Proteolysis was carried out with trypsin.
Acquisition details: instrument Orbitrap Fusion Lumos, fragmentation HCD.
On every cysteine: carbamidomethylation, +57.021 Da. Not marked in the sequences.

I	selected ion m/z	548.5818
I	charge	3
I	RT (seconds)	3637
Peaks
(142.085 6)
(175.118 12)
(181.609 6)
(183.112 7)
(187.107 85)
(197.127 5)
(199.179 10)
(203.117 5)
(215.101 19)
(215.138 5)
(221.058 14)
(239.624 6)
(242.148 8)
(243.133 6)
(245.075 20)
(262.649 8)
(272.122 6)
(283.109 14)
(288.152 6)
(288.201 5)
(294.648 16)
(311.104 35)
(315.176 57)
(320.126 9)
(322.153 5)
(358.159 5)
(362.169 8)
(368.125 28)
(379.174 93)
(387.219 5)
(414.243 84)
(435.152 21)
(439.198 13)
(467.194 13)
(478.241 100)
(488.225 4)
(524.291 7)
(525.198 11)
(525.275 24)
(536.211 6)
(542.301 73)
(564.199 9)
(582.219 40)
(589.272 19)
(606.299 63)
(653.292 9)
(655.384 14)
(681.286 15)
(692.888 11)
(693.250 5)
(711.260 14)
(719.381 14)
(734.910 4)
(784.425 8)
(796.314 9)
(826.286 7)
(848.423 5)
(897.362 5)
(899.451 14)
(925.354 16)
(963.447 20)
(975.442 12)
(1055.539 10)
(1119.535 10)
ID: DVFM[+31.9898]GVDELQVGM[+15.9949]R [0.90]
Mods: dioxidation on M4 and oxidation on M13 | Calculated mass: 1642.7331 Da | Measured neutral mass: 1642.724 Da | Stretches of unproven order: D1-V2
Annotated peaks: y1+ = 175.118, a2+ = 187.107, b2+ = 215.101, EL-CO internal = 215.138, M[+31.9898]G internal = 221.058, y4++ = 239.624, LQ internal = 242.148, EL internal = 243.133, DE internal = 245.075, GVD internal = 272.122, FM[+31.9898]-CO internal = 283.109, FM[+31.9898] internal = 311.104, y3-CH4SO+ = 315.176, M[+31.9898]GV internal = 320.126, y2+ = 322.153, DEL internal = 358.159, b3+ = 362.169, FM[+31.9898]G internal = 368.125, y3+ = 379.174, y4-CH4SO+ = 414.243, M[+31.9898]GVD internal = 435.152, VFM[+31.9898]G internal = 467.194, y4+ = 478.241, b4+ = 525.198, y5-CH4SO+ = 542.301, b5+ = 582.219, y5-NH3+ = 589.272, y5+ = 606.299, a6+ = 653.292, y6-CH4SO+ = 655.384, b6+ = 681.286, y6+ = 719.381, y7-CH4SO+ = 784.425, b7+ = 796.314, y7+ = 848.423, a8+ = 897.362, y8-CH4SO+ = 899.451, b8+ = 925.354, y8+ = 963.447, y10-CH4SO+ = 1055.539, y10+ = 1119.535